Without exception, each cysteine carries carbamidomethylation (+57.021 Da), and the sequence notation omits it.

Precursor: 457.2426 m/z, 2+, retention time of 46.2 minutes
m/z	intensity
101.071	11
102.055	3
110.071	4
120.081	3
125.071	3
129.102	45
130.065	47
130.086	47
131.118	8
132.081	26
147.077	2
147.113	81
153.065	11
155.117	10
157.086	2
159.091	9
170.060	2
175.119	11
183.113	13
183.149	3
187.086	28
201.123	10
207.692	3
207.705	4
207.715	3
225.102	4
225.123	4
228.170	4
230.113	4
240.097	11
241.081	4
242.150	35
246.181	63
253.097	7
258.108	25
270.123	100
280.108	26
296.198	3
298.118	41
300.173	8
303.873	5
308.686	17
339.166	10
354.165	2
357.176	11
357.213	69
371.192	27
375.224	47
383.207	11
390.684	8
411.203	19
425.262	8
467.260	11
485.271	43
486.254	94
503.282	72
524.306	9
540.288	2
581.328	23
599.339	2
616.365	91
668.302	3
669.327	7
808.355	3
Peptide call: (-17.03)-QWLQEVK (prob. 99%)
Formula: C43H64N10O12
Precursor mass error: +0.1 ppm
Matched intensity: 78%
Bonds covered: 5 of 6
Protein match: Aspartate aminotransferase, mitochondrial (GOT2, P00505)
Organism: Homo sapiens
Fragment matches:
- 147.11: y1 +K
- 246.18: y2 +V
- 375.22: y3 +E
- 503.28: y4 +Q
- 616.37: y5 +L
- 308.69: y5++
- 298.12: b2 +(-17.03)-QW
- 411.20: b3 +L
- 668.30: b5 +QE
- 129.10: y1-H2O
- 130.09: y1-NH3
- 228.17: y2-H2O
- 357.21: y3-H2O
- 485.27: y4-H2O
- 486.25: y4-NH3
- 599.34: y5-NH3
- 300.17: y5-NH3++
- 280.11: b2-H2O
- 270.12: a2
- 383.21: a3
- 230.11: int. QE-CO
- 240.10: int. QE-H2O
- 242.15: int. LQ
- 258.11: int. QE
- 339.17: int. QEV-H2O
- 357.18: int. QEV
- 371.19: int. LQE
- 101.07: immonium Q
- 102.06: immonium E
- 159.09: immonium W

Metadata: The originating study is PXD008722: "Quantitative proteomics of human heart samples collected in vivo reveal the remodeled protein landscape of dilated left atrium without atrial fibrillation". Taxonomy: Homo sapiens. Enzymatic digestion was performed using trypsin. The fragmentation method was HCD, and the measurements were made on Q Exactive.